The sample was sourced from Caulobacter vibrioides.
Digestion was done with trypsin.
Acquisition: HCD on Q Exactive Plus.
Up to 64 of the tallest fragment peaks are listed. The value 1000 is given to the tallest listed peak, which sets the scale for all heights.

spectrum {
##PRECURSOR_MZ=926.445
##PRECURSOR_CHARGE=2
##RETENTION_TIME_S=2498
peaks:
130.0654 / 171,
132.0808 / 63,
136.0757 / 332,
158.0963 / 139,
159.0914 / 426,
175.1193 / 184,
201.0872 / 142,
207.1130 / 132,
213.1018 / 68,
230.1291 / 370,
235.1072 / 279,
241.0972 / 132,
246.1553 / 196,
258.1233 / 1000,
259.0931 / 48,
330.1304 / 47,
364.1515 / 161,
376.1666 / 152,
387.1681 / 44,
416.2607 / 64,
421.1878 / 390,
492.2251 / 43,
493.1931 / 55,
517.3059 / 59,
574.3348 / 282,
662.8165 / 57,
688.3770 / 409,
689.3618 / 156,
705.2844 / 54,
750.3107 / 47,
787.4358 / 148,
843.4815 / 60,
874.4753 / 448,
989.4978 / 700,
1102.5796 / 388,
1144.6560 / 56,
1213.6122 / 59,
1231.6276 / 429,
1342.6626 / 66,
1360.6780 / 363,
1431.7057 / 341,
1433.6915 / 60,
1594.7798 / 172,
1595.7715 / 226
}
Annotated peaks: 175.1193 is y1; 246.1553 is y2; 416.2607 is y4; 517.3059 is y5; 574.3348 is y6; 688.3770 is y7; 787.4358 is y8; 874.4753 is y9; 989.4978 is y10; 1102.5796 is y11; 1231.6276 is y12; 1360.6780 is y13; 1431.7057 is y14; 1594.7798 is y15; 258.1233 is b2; 421.1878 is b3; 492.2251 is b4; 750.3107 is b6; 1213.6122 is y12-H2O; 1342.6626 is y13-H2O; 230.1291 is a2; 201.0872 is int AE; 207.1130 is int AY-CO; 235.1072 is int AY; 259.0931 is int EE; 330.1304 is int AEE; 364.1515 is int YAE; 493.1931 is int YAEE; 136.0757 is Y immonium; 159.0914 is W immonium; 1595.7715 is y15 iso1
Proposed sequence: WAYAEEIDSVNGTAVAR (prob. 0.99)
Theoretical neutral mass: 1850.8799 Da; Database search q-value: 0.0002; Protein: Glucose / sorbosone dehydrogenase (CCNA_01575, A0A0H3C7S1); Taxon: Caulobacter vibrioides; Observed mass: 1850.875 Da; Termini: one end was not made by the enzyme